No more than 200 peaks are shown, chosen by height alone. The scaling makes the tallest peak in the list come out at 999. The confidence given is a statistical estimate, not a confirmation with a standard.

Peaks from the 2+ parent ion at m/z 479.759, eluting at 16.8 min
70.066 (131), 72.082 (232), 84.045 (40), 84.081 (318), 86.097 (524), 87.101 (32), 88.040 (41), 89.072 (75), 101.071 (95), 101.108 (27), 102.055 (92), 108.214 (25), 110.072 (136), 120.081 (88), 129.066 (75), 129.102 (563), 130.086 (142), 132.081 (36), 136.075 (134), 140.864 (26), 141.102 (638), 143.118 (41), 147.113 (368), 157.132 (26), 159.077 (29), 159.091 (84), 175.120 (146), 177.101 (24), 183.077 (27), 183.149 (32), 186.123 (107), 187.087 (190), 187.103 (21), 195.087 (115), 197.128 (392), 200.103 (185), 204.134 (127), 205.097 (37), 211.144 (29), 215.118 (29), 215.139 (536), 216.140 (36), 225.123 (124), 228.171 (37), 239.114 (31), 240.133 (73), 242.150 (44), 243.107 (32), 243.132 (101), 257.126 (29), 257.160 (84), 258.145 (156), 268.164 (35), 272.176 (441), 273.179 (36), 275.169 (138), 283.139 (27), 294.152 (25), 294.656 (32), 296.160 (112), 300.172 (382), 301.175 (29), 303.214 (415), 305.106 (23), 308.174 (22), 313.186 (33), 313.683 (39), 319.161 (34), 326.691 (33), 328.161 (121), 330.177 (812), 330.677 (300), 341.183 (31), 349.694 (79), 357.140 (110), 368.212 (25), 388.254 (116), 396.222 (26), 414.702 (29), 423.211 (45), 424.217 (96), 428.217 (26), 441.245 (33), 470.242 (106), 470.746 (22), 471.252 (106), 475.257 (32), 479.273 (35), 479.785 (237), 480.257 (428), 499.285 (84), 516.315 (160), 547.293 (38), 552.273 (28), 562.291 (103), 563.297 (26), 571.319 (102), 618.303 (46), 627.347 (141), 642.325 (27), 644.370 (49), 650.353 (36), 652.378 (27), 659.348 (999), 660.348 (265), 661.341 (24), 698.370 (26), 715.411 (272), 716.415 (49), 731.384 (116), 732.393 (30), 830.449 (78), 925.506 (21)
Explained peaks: y1 +R = 175.12; y2 +K = 303.21; y4 +GD = 475.26; y5 +S = 562.29; y6 +P = 659.35; y6++ = 330.18; y7++ +W = 423.21; b2 +LW = 300.17; y6-NH3 = 642.33; y7-NH3++ = 414.70; a2 = 272.18; precursor-NH3++ = 471.25; internal PSGD = 357.14; imm(P) = 70.07; imm(K-NH3) = 84.08; imm(L/I) = 86.10; imm(D) = 88.04; imm(K) = 101.11; imm(W) = 159.09; imm(L/I) M+1 = 87.10; a2 M+1 = 273.18; b2 M+1 = 301.18; y6++ M+1 = 330.68; y5 M+1 = 563.30; y6 M+1 = 660.35
What it could be:
* LWPSGDKR, 95%
Explained intensity: 39%; Cleavages seen: 6 of 7; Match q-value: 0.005; Measured neutral mass: 957.503 Da; Residues the ladder does not order: G5-D6

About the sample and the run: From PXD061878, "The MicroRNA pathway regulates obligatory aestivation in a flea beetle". organism=Psylliodes chrysocephalus. Sample conditions: material: whole body, adult females (pool of 4). Enzyme used for proteolysis: trypsin. The instrument was Q Exactive, and the fragmentation method was HCD.